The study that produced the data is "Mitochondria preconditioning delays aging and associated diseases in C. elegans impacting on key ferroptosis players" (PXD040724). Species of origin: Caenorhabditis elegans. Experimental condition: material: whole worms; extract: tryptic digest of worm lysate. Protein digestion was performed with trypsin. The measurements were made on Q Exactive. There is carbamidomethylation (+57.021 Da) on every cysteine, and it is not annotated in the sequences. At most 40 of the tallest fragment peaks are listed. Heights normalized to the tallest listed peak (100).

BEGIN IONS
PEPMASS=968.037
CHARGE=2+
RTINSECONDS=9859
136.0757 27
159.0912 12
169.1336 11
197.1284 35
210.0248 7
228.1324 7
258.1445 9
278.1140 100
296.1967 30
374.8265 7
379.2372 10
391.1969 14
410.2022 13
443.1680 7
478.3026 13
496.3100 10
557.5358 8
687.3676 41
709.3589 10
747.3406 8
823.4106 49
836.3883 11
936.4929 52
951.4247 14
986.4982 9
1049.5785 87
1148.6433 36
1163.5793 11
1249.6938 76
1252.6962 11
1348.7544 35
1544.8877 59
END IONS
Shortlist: {"YNLPVVTVIINNSGIYR": "secure, 99%"}
Modifications: none | Calculated monoisotopic mass: 1934.0625 Da | Bond coverage: 9 of 16 | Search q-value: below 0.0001 | Protein match: 2-hydroxyacyl-CoA lyase (hacl-1, Q17474) | Residues the ladder does not order: Y1-N2, P4-V5, N12-R17
Fragment annotation:
mz,ion
278.1140,b2
1049.5785,y9
1249.6938,y11
1544.8877,y14
936.4929,y8
823.4106,y7
1148.6433,y10
197.1284,internal PV
1348.7544,y12
296.1967,internal PVV
136.0757,imm(Y)
391.1969,b3
169.1336,internal PV-CO
709.3589,y6
258.1445,internal SGI
228.1324,internal NL